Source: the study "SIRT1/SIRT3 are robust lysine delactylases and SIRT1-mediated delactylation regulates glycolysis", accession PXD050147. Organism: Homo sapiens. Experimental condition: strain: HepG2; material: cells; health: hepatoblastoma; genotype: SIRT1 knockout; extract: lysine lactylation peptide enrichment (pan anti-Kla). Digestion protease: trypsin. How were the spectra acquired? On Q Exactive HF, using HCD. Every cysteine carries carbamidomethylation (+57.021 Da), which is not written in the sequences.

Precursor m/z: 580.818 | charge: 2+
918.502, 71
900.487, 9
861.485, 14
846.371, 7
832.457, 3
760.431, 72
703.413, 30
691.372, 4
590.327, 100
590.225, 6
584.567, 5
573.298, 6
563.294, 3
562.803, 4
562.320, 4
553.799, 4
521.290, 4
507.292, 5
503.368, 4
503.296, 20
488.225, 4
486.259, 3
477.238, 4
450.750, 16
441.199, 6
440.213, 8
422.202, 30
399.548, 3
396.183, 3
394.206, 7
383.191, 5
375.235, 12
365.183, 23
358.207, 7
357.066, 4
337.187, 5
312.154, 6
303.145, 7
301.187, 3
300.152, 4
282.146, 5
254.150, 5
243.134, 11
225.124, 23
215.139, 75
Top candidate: ELGTGLSQK(+72.02)R [highly likely, 90%]
Mods: lactylation on K9; Molecular formula: C48H85N15O18; Backbone bonds with an ion: 7 of 9; Source protein: DNA topoisomerase 2-binding protein 1 (TOPBP1, Q92547); Protein positions: 1498-1507; Order not shown by the fragments: E1-L2, K9-R10
Labelled peaks: 215.139 (a(2)) | 225.124 (b(2)-H2O) | 243.134 (b(2)) | 282.146 (b(3)-H2O) | 300.152 (b(3)) | 358.207 (y(2)-NH3) | 375.235 (y(2)) | 383.191 (b(4)-H2O) | 440.213 (b(5)-H2O) | 450.750 (y(8)-H2O²⁺) | 503.296 (y(3)) | 507.292 (y(9)-H2O²⁺) | 573.298 (y(4)-NH3) | 590.327 (y(4)) | 703.413 (y(5)) | 760.431 (y(6)) | 861.485 (y(7)) | 900.487 (y(8)-H2O) | 918.502 (y(8))